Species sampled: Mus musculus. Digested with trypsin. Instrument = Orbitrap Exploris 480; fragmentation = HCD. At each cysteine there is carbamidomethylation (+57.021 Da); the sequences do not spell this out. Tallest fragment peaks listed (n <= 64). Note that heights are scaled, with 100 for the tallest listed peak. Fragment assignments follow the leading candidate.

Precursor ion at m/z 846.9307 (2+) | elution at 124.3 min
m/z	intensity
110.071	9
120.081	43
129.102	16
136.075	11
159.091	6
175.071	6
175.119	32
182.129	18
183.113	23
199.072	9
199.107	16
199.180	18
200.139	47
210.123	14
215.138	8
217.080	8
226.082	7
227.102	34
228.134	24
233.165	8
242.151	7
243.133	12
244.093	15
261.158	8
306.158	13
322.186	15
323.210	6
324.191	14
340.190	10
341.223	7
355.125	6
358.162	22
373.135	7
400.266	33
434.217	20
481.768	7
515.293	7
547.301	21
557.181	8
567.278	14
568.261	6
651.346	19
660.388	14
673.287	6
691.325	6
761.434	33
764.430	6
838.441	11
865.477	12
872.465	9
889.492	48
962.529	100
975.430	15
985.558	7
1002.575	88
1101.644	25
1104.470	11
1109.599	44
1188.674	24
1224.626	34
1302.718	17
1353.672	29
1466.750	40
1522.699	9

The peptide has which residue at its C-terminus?
R = arginine.

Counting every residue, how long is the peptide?
Its length is 15 residues.

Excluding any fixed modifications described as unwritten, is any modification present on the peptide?
No.

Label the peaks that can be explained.
b(2) (175.071) | y(1) (175.119) | b(3)-H2O (244.093) | y(2) (306.158) | b(4)-H2O (373.135) | y(3) (434.217) | y(4) (547.301) | y(5) (660.388) | y(6) (761.434) | y(7)-NH3 (872.465) | y(7) (889.492) | y(8) (1002.575) | y(9) (1101.644) | y(10) (1188.674) | y(11) (1302.718)

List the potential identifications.
SSSENSVLQTLLQMR
Match probability: 0.99
Another precursor seems to contribute: IIPEISTYVGTFLEGCQDDPKR, 3+, precursor 846.76. Ions: y(3) (400.266) | y(4) (515.293) | y(8) (975.430) | y(9) (1104.470) | y(13) (1522.699)